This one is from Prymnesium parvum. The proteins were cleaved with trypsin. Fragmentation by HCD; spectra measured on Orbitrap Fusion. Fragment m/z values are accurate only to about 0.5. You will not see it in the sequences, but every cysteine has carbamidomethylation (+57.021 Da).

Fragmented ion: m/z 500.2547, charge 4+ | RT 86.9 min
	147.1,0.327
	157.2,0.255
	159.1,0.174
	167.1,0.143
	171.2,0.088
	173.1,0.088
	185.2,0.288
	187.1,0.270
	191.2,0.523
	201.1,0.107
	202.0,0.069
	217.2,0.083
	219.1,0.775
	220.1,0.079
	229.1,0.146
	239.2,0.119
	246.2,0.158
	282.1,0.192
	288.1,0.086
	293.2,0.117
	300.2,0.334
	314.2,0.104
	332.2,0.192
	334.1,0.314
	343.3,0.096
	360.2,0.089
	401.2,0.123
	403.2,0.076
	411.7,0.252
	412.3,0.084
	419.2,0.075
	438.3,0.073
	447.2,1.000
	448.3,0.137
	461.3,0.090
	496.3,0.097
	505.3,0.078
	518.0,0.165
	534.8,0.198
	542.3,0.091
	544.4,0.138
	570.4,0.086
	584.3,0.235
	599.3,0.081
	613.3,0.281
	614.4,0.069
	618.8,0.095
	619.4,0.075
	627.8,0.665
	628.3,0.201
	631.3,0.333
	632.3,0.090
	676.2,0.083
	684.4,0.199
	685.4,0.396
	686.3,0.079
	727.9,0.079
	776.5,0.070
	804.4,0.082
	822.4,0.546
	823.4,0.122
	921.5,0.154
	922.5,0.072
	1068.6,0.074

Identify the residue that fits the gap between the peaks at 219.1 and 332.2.
Measured gap 113.1 versus residue mass 113.1: a match to leucine or isoleucine (L/I).

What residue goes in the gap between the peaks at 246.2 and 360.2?
Peak-to-peak difference 114.0; matches asparagine (N), residue mass 114.0.

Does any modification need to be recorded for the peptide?
No modifications to list.

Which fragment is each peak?
147.1 y1, 246.2 y2, 360.2 y3, 584.3 y5, 685.4 y6, 822.4 y7, 411.7 y7++, 921.5 y8, 461.3 y8++, 1068.6 y9, 534.8 y9++, 599.3 y10++, 627.8 y11++, 684.4 y12++, 727.9 y13++, 219.1 b2, 332.2 b3, 544.4 b5, 631.3 b6, 804.4 y7-H2O, 201.1 b2-H2O, 314.2 b3-H2O, 613.3 b6-H2O, 191.2 a2, 343.3 y3-NH3 or y6++, 447.2 y4 or b4, 518.0 y14+++ or b14+++, 614.4 b6-H2O M+1, 632.3 b6 M+1, 686.3 y6 M+1, 823.4 y7 M+1, 922.5 y8 M+1

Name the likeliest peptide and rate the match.
- FALDPSLGEFVHTHSNVK (0.99)